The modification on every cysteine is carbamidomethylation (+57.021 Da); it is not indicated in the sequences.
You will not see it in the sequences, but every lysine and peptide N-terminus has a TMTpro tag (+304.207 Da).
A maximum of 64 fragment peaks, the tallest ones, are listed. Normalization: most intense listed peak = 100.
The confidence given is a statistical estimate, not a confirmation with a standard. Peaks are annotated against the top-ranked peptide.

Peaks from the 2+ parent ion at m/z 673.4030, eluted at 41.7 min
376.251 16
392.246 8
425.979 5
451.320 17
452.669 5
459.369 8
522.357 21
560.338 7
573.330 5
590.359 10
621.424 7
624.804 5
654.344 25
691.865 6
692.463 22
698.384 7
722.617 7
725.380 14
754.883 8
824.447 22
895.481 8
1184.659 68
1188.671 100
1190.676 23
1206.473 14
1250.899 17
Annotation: 451.32: y1 | 522.36: y2 | 621.42: y3 | 692.46: y4 | 376.25: b1 | 654.34: b3 | 725.38: b4 | 824.45: b5 | 895.48: b6
What it could be: {"AYDAVAK": "98%"}
Monoisotopic mass: 1344.7898 Da
Mass error: +1.2 ppm
Share of listed intensity explained: 34%
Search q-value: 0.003
Source protein: Zinc finger CCCH domain-containing protein 7A (ZC3H7A, Q8IWR0)
Measured neutral mass: 1344.791 Da
Residues the ladder does not order: Y2-D3

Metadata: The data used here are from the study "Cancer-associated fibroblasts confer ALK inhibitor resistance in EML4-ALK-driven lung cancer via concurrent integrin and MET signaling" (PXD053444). The origin of the sample is Homo sapiens. The sample: run type: fraction series; extract: whole proteome (no phospho-enrichment); tmt channels: vehicle (DMSO) or ALK inhibitor (AL1), monoculture or coculture with fibroblasts, 4 replicates each; fraction: 14. The protein sample was treated with trypsin for digestion. The data come from Q Exactive.